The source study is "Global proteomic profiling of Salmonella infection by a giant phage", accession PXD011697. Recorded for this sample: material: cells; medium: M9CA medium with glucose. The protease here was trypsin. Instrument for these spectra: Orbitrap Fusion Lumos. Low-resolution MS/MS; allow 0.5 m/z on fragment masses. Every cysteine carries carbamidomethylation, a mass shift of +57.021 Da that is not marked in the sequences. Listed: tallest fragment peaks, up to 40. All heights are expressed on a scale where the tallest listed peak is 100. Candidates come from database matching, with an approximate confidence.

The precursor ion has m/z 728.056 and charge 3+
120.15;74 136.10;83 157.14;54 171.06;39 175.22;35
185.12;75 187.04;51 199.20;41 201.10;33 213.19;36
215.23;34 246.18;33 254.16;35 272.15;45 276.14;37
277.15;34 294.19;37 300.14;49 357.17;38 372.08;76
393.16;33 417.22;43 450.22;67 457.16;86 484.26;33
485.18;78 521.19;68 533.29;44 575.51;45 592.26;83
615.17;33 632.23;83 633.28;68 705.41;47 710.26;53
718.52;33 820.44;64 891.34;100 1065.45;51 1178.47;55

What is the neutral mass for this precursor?
2181.146 Da, i.e. (m/z − 1.00728) × 3.

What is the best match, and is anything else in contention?
VHIGLESVDDLIADLAAGFAR
Certainty: 0.98

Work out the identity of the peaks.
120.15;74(immonium F) 136.10;83(?) 157.14;54(y1-H2O) 171.06;39(?) 175.22;35(y1)
185.12;75(?) 187.04;51(?) 199.20;41(?) 201.10;33(?) 213.19;36(?)
215.23;34(?) 246.18;33(y2) 254.16;35(?) 272.15;45(?) 276.14;37(?)
277.15;34(?) 294.19;37(?) 300.14;49(?) 357.17;38(?) 372.08;76(?)
393.16;33(y3) 417.22;43(?) 450.22;67(y4) 457.16;86(?) 484.26;33(?)
485.18;78(?) 521.19;68(y5) 533.29;44(b10^2) 575.51;45(?) 592.26;83(y6)
615.17;33(?) 632.23;83(?) 633.28;68(?) 705.41;47(y7) 710.26;53(?)
718.52;33(?) 820.44;64(y8) 891.34;100(y9) 1065.45;51(b10) 1178.47;55(b11)